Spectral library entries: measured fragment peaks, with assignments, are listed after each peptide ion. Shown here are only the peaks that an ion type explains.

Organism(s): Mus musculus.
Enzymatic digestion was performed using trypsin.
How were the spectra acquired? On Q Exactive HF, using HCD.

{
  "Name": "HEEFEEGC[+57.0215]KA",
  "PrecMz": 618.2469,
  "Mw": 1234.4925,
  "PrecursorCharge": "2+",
  "peakList": [[102.055, 2.4, "immonium E"], [110.072, 100.0, "immonium H"], [120.081, 6.7, "immonium F"], [239.114, 16.6, "a(2)+"], [249.098, 10.1, "b(2)-H2O+"], [267.109, 29.1, "b(2)+"], [316.113, 1.7, "int EEG"], [378.141, 5.2, "b(3)-H2O+"], [378.179, 2.6, "y(3)+"], [396.154, 6.7, "b(3)+"], [406.160, 2.0, "int EEF"], [515.226, 1.8, "a(4)+"], [543.221, 3.6, "b(4)+"], [564.234, 6.6, "y(5)+"], [609.246, 1.4, "parent-H2O++"], [672.266, 4.9, "b(5)+"], [675.268, 1.4, "y(6)-H2O+"], [693.281, 3.4, "y(6)+"], [801.302, 2.4, "b(6)+"], [840.345, 5.3, "y(7)+"], [858.336, 3.8, "b(7)+"], [951.384, 2.4, "y(8)-H2O+"], [969.382, 6.2, "y(8)+"], [1098.440, 6.9, "y(9)+"]]
}
Match probability: 0.90

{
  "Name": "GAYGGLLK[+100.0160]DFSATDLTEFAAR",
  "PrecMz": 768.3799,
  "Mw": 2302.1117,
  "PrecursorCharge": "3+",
  "peakList": [[101.071, 13.8, "a(2)+"], [102.056, 6.1, "immonium E"], [120.081, 71.1, "immonium F"], [129.066, 6.0, "b(2)+"], [131.082, 6.1, "int SA-CO"], [136.076, 100.0, "immonium Y"], [141.066, 3.9, "int SA-H2O"], [155.082, 5.1, "int AT-H2O"], [158.093, 7.0, "y(1)-NH3+"], [159.077, 6.5, "int SA"], [173.092, 3.8, "int AT"], [175.119, 26.3, "y(1)+"], [189.088, 3.8, "int TD-CO"], [197.129, 8.1, "int LT-H2O"], [213.088, 3.7, "int TE-H2O"], [215.139, 4.8, "int LT"], [217.081, 7.7, "int TD"], [221.093, 4.0, "int YG"], [228.134, 10.1, "int GGL"], [231.097, 5.2, "int TE"], [235.109, 11.3, "int AY"], [246.157, 13.0, "y(2)+"], [263.103, 5.9, "int DF"], [278.112, 5.0, "int YGG"], [292.129, 5.8, "b(3)+"], [300.164, 6.5, "y(3)-NH3+"], [317.194, 11.5, "y(3)+"], [332.125, 6.6, "int DFS-H2O"], [342.201, 5.3, "int LK[+100.0160]"], [344.145, 11.9, "int K[+100.0160]D"], [349.151, 4.7, "b(4)+"], [350.133, 4.4, "int DFS"], [391.199, 4.3, "int YGGL"], [406.170, 5.4, "b(5)+"], [447.237, 4.9, "y(4)-NH3+"], [457.231, 6.4, "int LK[+100.0160]D"], [464.262, 42.5, "y(4)+"], [491.261, 9.0, "a(6)+"], [501.247, 4.1, "b(6)-H2O+"], [519.258, 9.3, "b(6)+"], [575.297, 4.5, "y(5)-H2O+"], [593.305, 35.2, "y(5)+"], [604.344, 7.4, "a(7)+"], [614.325, 3.8, "b(7)-H2O+"], [632.338, 7.9, "b(7)+"], [694.352, 61.6, "y(6)+"], [807.438, 29.5, "y(7)+"], [922.464, 23.7, "y(8)+"], [975.478, 5.3, "b(9)+"], [1005.497, 4.0, "y(9)-H2O+"], [1023.505, 17.9, "y(9)+"], [1076.533, 5.0, "y(10)-H2O+"], [1094.550, 12.2, "y(10)+"], [1181.576, 8.2, "y(11)+"]]
}
Match probability: 0.90